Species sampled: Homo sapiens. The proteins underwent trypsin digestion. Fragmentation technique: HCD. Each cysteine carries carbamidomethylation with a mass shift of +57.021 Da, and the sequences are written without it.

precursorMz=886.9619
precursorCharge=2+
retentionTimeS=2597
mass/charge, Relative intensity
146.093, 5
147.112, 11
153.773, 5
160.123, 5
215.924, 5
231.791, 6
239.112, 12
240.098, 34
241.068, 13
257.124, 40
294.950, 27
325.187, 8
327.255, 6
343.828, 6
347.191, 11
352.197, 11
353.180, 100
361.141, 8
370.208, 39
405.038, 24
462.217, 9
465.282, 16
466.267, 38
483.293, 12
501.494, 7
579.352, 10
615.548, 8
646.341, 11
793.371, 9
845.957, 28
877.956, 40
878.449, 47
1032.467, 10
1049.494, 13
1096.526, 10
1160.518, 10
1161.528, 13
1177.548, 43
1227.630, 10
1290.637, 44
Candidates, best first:
1. QQLLLQQQM[+15.9949]LADAEK 99%
Molecular formula: C75H129N21O26S
Calculated monoisotopic mass: 1771.9138 Da
Share of listed intensity explained: 76%
Protein match: Mastermind-like protein 2 (MAML2, Q8IZL2)
Organism: Homo sapiens
Precursor neutral mass: 1771.909 Da
Order not shown by the fragments: L10-A11, A13-E14
Annotated peaks: 147.11 is y1, 239.11 is b2-H2O, 240.10 is b2-NH3, 257.12 is b2, 347.19 is y3, 352.20 is b3-H2O, 353.18 is b3-NH3, 370.21 is b3, 462.22 is y4, 465.28 is b4-H2O, 466.27 is b4-NH3, 483.29 is b4, 579.35 is b5-NH3, 646.34 is y6, 793.37 is y7, 877.96 is parent-H2O 2+, 878.45 is parent-NH3 2+, 1032.47 is y9-NH3, 1049.49 is y9, 1160.52 is y10-NH3, 1161.53 is y10-NH3 isotope, 1177.55 is y10, 1290.64 is y11